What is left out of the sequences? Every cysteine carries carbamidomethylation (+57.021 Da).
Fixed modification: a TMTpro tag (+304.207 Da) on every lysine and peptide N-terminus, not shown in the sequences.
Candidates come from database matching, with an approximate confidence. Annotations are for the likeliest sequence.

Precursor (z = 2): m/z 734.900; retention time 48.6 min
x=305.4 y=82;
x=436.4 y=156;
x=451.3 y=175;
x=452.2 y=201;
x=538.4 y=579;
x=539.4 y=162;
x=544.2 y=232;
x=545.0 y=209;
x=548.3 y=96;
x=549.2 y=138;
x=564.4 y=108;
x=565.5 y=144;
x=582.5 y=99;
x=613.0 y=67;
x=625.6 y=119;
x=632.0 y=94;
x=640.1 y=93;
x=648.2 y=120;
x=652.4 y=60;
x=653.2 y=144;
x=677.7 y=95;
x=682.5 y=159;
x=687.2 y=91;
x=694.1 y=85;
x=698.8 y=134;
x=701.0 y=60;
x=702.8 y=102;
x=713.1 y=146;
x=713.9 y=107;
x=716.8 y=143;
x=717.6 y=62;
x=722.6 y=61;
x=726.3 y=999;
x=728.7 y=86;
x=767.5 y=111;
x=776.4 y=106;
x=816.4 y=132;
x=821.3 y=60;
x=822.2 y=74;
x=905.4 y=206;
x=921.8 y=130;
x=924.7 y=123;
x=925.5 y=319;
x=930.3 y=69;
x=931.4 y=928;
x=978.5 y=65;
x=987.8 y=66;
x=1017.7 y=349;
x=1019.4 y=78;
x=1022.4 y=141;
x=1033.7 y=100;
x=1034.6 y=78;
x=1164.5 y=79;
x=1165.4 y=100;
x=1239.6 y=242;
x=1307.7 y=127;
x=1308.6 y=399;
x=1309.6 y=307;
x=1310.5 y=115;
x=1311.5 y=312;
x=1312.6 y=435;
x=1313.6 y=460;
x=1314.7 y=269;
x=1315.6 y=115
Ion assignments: 451.3: y1+ | 452.2: b1+ | 538.4: y2+ | 653.2: y3+ | 726.3: precursor-H2O++ | 767.5: y4+ | 816.4: b4+ | 930.3: y5+ | 931.4: b5+ | 1017.7: y6+
Possible sequences:
  FSYNDSK (0.99)
PTMs: only the fixed ones; Chemical formula: C54[13C]14H103N11[15N]4O20; Monoisotopic mass: 1467.7855 Da; Intensity explained: 32%; Bond coverage: 6 of 6; Residues whose order the peaks leave open: none

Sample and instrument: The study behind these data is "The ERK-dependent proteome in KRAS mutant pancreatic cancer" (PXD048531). The sample material stems from Homo sapiens. Experimental condition: material: cultured cells; health: pancreatic ductal adenocarcinoma (KRAS mutant); extract: total peptides (global proteome); multiplexed conditions: SCH772984 1 uM vs vehicle (DMSO), 1 h and 24 h; fraction: 8. Protease for the digest: trypsin. Which instrument and fragmentation? Orbitrap Fusion Lumos and CID. Low-resolution MS/MS; allow 0.5 m/z on fragment masses.